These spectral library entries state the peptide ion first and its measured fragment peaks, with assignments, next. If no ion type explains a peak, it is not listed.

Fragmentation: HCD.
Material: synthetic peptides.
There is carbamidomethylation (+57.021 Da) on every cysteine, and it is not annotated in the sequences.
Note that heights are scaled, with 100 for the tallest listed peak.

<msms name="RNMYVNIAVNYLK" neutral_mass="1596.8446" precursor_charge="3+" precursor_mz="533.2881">
<mzs>129.102 136.076 147.113 214.118 260.197 278.112 283.131 285.157 332.663 377.183 402.192 423.263 448.218 565.254 636.374 664.323 707.408 750.367 778.366 820.492 863.458 891.448 934.536 945.467</mzs>
<intensities>21 36 16 14 12 7 14 13 12 17 43 13 13 92 59 43 81 8 100 15 8 10 18 9</intensities>
<ion>"y1-H2O" "Imm-Y" "y1" "internal VN" "y2" "internal NY" "b4++" "internal AVN" "b5++" "internal YVN" "b3" "y3" "internal AVNY" "b4" "y5" "b5" "y6" "a6" "b6" "y7" "a7" "b7" "y8" "b8-NH3"</ion>
</msms>
P(correct): 99%

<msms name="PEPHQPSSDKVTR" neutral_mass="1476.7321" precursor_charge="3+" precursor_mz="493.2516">
<mzs>175.117 199.108 227.103 235.118 295.139 363.177 417.886 445.238 487.247 487.580 500.265 500.759 577.799 589.265 617.810 626.326 681.845 690.852 889.473 1017.524</mzs>
<intensities>6 34 38 18 7 16 50 15 10 14 8 9 24 6 9 100 6 9 30 9</intensities>
<ion>"y1" "a2" "b2" "internal PH" "b5++" "internal PHQ" "y11+++" "y8++" "p-H2O+++" "p-NH3+++" "y9-H2O++" "y9-NH3++" "y10++" "b5" "y11-NH3++" "y11++" "y12-H2O++" "y12++" "y8" "y9"</ion>
</msms>
P(correct): 99%

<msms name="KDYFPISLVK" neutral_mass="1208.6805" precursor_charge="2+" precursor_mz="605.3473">
<mzs>120.081 129.102 147.113 201.123 226.119 244.129 246.180 283.146 311.141 407.192 473.758 554.260 596.837 656.434 803.499 964.507 966.568 1063.583 1081.592</mzs>
<intensities>4 50 21 4 6 15 8 4 4 8 4 15 100 36 13 12 26 17 56</intensities>
<ion>"Imm-F" "y1-H2O" "y1" "internal IS" "b2-H2O" "b2" "y2" "internal YF-CO" "internal YF" "b3" "b8-H2O++" "b4" "p-NH3++" "y6" "y7" "b8" "y8" "b9" "y9"</ion>
</msms>
P(correct): 99%